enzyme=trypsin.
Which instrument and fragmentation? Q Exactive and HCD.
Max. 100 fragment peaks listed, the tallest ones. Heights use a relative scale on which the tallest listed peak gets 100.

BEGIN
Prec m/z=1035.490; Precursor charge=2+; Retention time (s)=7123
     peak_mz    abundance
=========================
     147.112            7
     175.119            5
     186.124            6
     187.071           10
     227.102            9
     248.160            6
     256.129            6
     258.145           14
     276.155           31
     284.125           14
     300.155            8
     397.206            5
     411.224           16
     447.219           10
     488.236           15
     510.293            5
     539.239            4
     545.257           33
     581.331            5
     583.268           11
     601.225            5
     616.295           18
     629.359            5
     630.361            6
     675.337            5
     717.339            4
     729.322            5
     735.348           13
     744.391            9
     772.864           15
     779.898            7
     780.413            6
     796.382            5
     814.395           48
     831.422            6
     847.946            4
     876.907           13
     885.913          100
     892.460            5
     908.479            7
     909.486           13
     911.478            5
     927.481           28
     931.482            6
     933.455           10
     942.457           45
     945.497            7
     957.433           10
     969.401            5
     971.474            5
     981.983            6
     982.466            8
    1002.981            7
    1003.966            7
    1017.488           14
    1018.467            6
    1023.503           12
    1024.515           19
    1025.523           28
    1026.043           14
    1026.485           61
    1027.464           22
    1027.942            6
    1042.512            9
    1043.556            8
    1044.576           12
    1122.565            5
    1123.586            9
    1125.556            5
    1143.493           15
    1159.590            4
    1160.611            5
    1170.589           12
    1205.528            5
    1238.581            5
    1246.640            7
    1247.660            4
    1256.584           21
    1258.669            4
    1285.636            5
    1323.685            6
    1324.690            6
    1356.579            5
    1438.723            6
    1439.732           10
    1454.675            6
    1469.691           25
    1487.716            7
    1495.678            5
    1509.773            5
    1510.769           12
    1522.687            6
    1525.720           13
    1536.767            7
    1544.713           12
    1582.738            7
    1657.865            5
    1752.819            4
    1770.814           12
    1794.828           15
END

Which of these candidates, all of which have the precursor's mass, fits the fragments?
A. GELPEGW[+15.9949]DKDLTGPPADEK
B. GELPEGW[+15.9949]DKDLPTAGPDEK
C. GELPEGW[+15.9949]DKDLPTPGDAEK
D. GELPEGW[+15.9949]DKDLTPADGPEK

B. b and y ions with a match: 20 for A, 27 for B, 23 for C and 24 for D.

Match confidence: 90%
Ions assigned:
885.91 → y16^2+
1026.49 → precursor-H2O^2+
814.40 → y8
942.46 → y17^2+
545.26 → y5
276.16 → y2
927.48 → y9
1469.69 → y13-H2O
1256.58 → b11
616.30 → y6
488.24 → y4
1143.49 → b10
1794.83 → b17
772.86 → y14^2+
258.15 → y2-H2O
284.13 → int PEG
1525.72 → b14
876.91 → y16-H2O^2+
735.35 → y13-H2O^2+
1544.71 → y14
1170.59 → y11
1770.81 → y16
583.27 → b6
187.07 → b2
933.46 → y17-H2O^2+
1042.51 → y10
227.10 → int PE
300.16 → b3
1582.74 → b15
1487.72 → y13
147.11 → y1
1454.68 → b13
601.23 → int PEGW[+15.9949]D
397.21 → b4
729.32 → int PEGW[+15.9949]DK
1238.58 → b11-H2O
1285.64 → y12
796.38 → y8-H2O
717.34 → y7
1752.82 → y16-H2O